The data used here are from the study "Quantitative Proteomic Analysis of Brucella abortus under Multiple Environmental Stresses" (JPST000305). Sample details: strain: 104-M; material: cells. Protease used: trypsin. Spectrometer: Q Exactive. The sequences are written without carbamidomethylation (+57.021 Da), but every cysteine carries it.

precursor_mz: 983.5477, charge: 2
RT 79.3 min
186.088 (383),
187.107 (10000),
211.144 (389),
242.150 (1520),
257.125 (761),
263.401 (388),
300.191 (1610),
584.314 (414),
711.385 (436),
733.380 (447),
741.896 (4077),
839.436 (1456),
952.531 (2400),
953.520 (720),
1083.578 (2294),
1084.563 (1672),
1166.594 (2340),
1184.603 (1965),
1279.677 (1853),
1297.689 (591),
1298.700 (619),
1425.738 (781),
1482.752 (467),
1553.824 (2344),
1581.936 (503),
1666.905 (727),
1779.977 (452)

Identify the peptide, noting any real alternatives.
AEIFLHQLMTLQGAILPA - secure, 99%

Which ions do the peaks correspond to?
* 187.107 = y2+
* 741.896 = b13++
* 952.531 = b8+
* 1553.824 = b14+
* 1166.594 = b10-H2O+
* 1083.578 = b9+
* 1184.603 = b10+
* 1279.677 = b11-H2O+
* 300.191 = y3+
* 242.150 = internal QL
* 839.436 = b7+
* 1425.738 = b12+
* 257.125 = internal QGA
* 1666.905 = b15+
* 1298.700 = b11+ isotope
* 1297.689 = b11+
* 1482.752 = b13+
* 1779.977 = b16+
* 733.380 = b13-NH3++
* 711.385 = b6+
* 211.144 = internal LP
* 186.088 = internal QG

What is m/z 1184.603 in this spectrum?
m/z 1184.603 is due to b10+, that is, the first 10 residues (AEIFLHQLMT), charge 1+.

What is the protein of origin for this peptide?
ATP synthase epsilon chain (atpC, Q57B89), residues 118 to 135.

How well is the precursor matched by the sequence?
The mass error is +2.6 ppm, as the calculated m/z is 983.5452.

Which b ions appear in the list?
b6, b7, b8, b9, b10, b11, b12, b13, b14, b15 and b16.